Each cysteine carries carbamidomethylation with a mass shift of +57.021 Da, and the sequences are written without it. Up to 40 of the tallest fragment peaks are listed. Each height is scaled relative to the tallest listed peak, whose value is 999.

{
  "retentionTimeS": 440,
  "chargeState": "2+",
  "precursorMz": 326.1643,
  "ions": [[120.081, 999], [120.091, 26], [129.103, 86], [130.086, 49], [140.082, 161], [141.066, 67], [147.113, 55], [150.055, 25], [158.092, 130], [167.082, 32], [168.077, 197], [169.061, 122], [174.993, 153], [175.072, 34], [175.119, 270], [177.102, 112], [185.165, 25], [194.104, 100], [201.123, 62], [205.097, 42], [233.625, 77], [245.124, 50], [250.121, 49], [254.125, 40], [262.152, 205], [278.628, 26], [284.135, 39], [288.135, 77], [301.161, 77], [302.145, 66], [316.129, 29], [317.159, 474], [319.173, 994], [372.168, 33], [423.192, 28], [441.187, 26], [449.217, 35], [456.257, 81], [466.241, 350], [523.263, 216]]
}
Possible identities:
#1 GAGFGSR	99%
Modified residues: none | Theoretical neutral mass: 650.3136 Da | Mass error: +0.7 ppm | Explained intensity: 76% | Bonds covered: 5 of 6 | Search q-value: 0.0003
Peak identities:
* 175.12 = y1 +R
* 262.15 = y2 +S
* 319.17 = y3 +G
* 466.24 = y4 +F
* 233.63 = y4^2+
* 523.26 = y5 +G
* 245.12 = y2-17
* 301.16 = y3-18
* 302.15 = y3-17
* 449.22 = y4-17
* 168.08 = b3-18
* 372.17 = b5-18
* 158.09 = a3
* 317.16 = precursor-18^2+
* 177.10 = internal-GF-28
* 205.10 = internal-GF
* 120.08 = imm. F

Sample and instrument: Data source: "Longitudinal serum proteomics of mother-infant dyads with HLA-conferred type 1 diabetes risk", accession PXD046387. The sample under study is from Homo sapiens. Conditions of this sample: material: cord blood serum; clinical group: HLA-conferred type 1 diabetes risk; time: birth. The digesting enzyme was trypsin. Acquisition: HCD on Q Exactive HF.